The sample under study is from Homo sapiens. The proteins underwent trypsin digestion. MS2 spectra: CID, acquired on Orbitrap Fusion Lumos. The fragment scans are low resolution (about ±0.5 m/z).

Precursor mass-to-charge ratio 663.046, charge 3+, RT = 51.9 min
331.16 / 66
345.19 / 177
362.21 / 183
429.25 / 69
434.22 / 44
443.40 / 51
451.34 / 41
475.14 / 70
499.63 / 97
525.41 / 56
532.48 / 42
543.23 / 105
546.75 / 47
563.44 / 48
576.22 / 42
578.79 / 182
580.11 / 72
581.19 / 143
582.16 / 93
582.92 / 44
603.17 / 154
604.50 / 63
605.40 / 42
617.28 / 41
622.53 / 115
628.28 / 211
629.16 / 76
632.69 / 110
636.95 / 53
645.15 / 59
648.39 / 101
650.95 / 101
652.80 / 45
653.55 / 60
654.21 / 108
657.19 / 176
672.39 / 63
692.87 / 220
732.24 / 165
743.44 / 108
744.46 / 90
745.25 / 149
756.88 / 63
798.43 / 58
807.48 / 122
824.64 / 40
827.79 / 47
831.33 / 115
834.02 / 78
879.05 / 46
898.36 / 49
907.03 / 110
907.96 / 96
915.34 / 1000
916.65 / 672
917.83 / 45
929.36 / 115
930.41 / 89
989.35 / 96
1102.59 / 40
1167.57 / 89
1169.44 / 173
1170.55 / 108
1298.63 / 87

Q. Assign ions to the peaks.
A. y4 = 475.14, y5 = 603.17, y6 = 732.24, y7 = 831.33, y9 = 989.35, y10 = 1102.59, y12 = 1298.63, b3(2+) = 345.19, b6(2+) = 499.63, b8(2+) = 578.79, b9(2+) = 628.28, b10(2+) = 692.87, b11(2+) = 756.88, b12(2+) = 807.48, b14(2+) = 907.03, b3-NH3 = 672.39, b12-H2O(2+) = 798.43, b13-H2O(2+) = 834.02, p-H2O(3+) = 657.19

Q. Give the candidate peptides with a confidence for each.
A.
- [TMTpro]-VREPVISAVEQTAQR - 0.99